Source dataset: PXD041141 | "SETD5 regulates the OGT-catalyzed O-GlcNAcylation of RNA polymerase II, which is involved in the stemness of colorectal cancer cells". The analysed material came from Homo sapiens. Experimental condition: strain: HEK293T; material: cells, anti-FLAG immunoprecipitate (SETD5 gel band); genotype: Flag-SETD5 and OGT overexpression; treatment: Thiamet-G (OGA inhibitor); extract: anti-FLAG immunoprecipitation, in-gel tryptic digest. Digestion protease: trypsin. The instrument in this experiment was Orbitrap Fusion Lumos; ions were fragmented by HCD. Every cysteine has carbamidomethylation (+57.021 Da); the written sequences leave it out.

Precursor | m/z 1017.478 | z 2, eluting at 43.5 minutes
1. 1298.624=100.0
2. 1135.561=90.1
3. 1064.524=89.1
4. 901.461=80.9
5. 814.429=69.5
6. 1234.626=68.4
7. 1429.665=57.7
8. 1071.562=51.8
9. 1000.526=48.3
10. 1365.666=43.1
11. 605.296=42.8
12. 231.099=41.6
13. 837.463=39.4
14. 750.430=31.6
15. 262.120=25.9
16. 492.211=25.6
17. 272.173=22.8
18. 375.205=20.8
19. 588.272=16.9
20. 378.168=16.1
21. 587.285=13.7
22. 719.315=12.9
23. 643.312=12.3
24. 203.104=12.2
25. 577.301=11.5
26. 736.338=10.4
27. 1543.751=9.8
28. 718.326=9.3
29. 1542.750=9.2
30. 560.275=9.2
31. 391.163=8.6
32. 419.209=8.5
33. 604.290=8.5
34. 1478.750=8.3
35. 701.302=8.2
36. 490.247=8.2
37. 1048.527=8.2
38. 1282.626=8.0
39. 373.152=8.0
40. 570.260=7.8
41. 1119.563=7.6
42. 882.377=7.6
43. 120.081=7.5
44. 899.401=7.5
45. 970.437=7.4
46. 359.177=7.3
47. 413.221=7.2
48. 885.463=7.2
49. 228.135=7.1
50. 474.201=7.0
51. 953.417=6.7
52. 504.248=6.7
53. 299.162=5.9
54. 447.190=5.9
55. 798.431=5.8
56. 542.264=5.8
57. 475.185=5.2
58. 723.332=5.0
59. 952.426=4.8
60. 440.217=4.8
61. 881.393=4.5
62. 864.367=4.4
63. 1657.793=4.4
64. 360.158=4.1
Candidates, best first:
1. TEFNLMYAYSPLNAM(+15.99)PR | high
Formula: C91H136N22O27S2 | Bond coverage: 13 of 16 | From protein: Histone-lysine N-methyltransferase SETD5 (SETD5, Q9C0A6) | Organism: Homo sapiens | Precursor neutral mass: 2032.941 Da | Stretches of unproven order: T1-E2, P11-L12, P16-R17
Matched peaks: 120.08 [imm F] | 203.10 [a2] | 228.14 [int. NL] | 231.10 [b2] | 262.12 [int. FN] | 272.17 [y2] | 359.18 [int. NLM] | 360.16 [b3-H2O] | 373.15 [int. EFN-H2O] | 375.21 [int. FNL] | 378.17 [b3] | 391.16 [int. EFN] | 419.21 [y3] | 474.20 [b4-H2O] | 475.19 [b4-NH3] | 490.25 [y4] | 492.21 [b4] | 504.25 [int. EFNL] | 577.30 [a5] | 587.29 [b5-H2O] | 588.27 [b5-NH3] | 604.29 [y5] | 605.30 [b5] | 718.33 [b6-H2O] | 719.32 [b6-NH3] | 736.34 [b6] | 750.43 [y7-CH4SO] | 814.43 [y7] | 837.46 [y8-CH4SO] | 881.39 [b7-H2O] | 882.38 [b7-NH3] | 899.40 [b7] | 901.46 [y8] | 952.43 [b8-H2O] | 953.42 [b8-NH3] | 970.44 [b8] | 1000.53 [y9-CH4SO] | 1064.52 [y9] | 1071.56 [y10-CH4SO] | 1135.56 [y10] | 1234.63 [y11-CH4SO] | 1298.62 [y11] | 1365.67 [y12-CH4SO] | 1429.67 [y12] | 1478.75 [y13-CH4SO] | 1542.75 [y13] | 1543.75 [y13 13C]